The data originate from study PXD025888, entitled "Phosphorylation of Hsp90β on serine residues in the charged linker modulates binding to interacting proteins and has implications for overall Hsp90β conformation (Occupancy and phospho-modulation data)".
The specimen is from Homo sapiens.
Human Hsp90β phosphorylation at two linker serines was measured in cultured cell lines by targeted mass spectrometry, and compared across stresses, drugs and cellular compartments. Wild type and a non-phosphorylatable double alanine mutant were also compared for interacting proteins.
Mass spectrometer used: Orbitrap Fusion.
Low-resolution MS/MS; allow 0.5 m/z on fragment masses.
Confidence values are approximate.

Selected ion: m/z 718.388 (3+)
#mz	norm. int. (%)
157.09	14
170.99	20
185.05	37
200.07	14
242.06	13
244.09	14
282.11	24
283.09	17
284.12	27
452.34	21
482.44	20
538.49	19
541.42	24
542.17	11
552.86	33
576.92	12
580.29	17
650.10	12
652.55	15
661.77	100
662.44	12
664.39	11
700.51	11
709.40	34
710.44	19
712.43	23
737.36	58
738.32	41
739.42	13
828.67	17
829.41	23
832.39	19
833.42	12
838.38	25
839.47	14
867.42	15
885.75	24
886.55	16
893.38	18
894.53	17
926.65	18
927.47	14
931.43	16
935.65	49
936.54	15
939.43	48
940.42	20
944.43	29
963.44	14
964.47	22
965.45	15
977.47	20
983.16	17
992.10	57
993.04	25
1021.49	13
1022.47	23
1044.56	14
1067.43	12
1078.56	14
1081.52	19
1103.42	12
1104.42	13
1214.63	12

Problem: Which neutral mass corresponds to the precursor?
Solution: It is 2152.142 Da, since (m/z − 1.00728) × 3 gives that value.

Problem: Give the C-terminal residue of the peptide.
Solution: Arginine [R].

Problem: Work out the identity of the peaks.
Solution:
- 185.05: y1
- 282.11: y2
- 452.34: y4
- 580.29: y5
- 709.40: y6
- 838.38: y7
- 939.43: y8
- 538.49: y9^2+
- 828.67: y14^2+
- 552.86: y14^3+
- 935.65: y16^2+
- 992.10: y17^2+
- 661.77: y17^3+
- 170.99: b2
- 284.12: b3
- 664.39: b6
- 977.47: b9
- 1078.56: b10
- 1214.63: b11
- 983.16: y17-18^2+
- 712.43: precursor-18^3+
- 710.44: y6 iso1
- 839.47: y7 iso1
- 940.42: y8 iso1

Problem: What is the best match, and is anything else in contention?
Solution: {"GLLVDR(+10.01)PSETK(+8.01)TEEQGIPR(+10.01)": "near certain"}

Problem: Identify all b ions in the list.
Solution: b2, b3, b6, b9, b10 and b11.

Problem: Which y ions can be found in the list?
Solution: y1, y2, y4, y5, y6, y7, y8, y9, y14, y16 and y17.

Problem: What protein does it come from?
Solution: Apoptotic chromatin condensation inducer in the nucleus (ACIN1, Q9UKV3), residues 1097 to 1115.